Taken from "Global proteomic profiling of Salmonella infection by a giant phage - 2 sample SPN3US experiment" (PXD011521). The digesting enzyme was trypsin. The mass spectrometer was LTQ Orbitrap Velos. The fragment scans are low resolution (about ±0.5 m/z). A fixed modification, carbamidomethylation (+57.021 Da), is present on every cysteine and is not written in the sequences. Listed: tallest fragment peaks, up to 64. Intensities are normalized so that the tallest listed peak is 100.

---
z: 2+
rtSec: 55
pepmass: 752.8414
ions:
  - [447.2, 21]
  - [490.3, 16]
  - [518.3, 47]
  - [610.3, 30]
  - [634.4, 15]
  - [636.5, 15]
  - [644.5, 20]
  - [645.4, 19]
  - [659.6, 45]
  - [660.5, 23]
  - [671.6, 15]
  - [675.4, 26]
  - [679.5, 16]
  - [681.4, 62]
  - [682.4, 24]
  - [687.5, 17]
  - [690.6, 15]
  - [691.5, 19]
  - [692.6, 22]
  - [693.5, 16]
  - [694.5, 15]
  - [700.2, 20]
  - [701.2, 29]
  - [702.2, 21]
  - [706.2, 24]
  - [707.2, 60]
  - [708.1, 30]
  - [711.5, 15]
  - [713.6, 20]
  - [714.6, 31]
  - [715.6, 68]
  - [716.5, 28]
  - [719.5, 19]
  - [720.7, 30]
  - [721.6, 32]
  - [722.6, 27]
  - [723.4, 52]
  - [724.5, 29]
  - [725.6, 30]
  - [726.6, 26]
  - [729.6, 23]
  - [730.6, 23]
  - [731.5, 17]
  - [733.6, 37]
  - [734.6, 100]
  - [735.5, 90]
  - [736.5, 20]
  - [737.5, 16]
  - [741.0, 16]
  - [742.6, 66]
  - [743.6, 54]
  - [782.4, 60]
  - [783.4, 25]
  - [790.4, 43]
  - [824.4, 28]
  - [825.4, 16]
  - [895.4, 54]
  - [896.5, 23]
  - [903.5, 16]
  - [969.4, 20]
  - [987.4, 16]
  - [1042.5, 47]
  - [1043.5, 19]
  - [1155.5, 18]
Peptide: GEYLM[Oxidation]LTYANDAK - good, 90%
Modifications: oxidation on M5
Formula: C66H101N15O23S
Calculated mass: 1503.6915 Da
Matched intensity: 29%
Backbone bonds with an ion: 6 of 12
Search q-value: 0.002
Neutral mass: 1503.668 Da
Termini: one end was not made by the enzyme
Fragment annotation:
681.4  y6
782.4  y7
895.4  y8
723.4  b6
1042.5  y9
518.3  y5
610.3  b5
824.4  b7
783.4  y7 iso1
682.4  y6 iso1
896.5  y8 iso1
447.2  y4
969.4  b8-H2O
1043.5  y9 iso1
1155.5  y10 or b10-NH3
825.4  b7 iso1
987.4  b8